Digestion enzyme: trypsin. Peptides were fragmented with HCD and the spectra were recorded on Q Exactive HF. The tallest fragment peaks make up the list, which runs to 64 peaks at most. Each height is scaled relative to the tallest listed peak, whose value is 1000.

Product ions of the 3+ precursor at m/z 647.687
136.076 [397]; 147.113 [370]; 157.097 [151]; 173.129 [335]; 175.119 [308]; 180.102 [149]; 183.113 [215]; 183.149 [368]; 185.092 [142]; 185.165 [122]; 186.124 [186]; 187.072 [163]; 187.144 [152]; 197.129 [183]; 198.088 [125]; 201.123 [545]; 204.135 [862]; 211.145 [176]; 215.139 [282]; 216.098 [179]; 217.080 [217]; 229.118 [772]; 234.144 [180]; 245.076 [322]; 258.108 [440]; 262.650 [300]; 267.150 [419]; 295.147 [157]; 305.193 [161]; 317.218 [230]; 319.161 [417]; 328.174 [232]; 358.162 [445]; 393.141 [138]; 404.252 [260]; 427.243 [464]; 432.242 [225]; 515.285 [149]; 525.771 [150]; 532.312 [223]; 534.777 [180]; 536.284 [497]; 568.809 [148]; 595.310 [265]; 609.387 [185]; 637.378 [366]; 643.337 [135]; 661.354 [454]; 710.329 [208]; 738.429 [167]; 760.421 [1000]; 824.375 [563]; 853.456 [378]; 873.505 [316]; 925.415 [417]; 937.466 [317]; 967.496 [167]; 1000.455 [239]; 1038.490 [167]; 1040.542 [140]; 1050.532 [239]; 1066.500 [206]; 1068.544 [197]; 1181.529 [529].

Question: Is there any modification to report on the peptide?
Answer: No modification to report.

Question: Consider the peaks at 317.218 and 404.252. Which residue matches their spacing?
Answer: A residue mass of 87.032, that of serine (S), matches the observed gap of 87.034.

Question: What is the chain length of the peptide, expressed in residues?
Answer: Residues: 18.

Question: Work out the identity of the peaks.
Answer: 760.421 is y7; 204.135 is y2; 536.284 is y10-NH3^2+; 427.243 is b4; 661.354 is y6; 853.456 is b8; 147.113 is y1; 637.378 is b6; 873.505 is y8; 262.650 is b5^2+; 404.252 is y4; 1050.532 is b10-H2O; 328.174 is b3; 317.218 is y3; 532.312 is y5; 1068.544 is b10; 186.124 is y2-H2O; 609.387 is a6; 534.777 is b10^2+; 967.496 is b9; 738.429 is b7; 525.771 is b10-H2O^2+; 515.285 is y5-NH3; 643.337 is y6-H2O

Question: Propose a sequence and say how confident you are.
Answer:
- GNRVPITDNTIVEQSLGK, confident

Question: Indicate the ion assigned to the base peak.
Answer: The peak at m/z 760.421 is assigned to y7, which represents the last 7 residues (VEQSLGK), charge 1+.

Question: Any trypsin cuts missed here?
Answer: Missed cleavages: 1; C-terminal to R3.

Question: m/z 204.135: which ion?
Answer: Assignment for m/z 204.135: y2, i.e. the last 2 residues (GK), charge 1+.

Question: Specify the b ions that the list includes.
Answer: b3, b4, b5, b6, b7, b8, b9 and b10.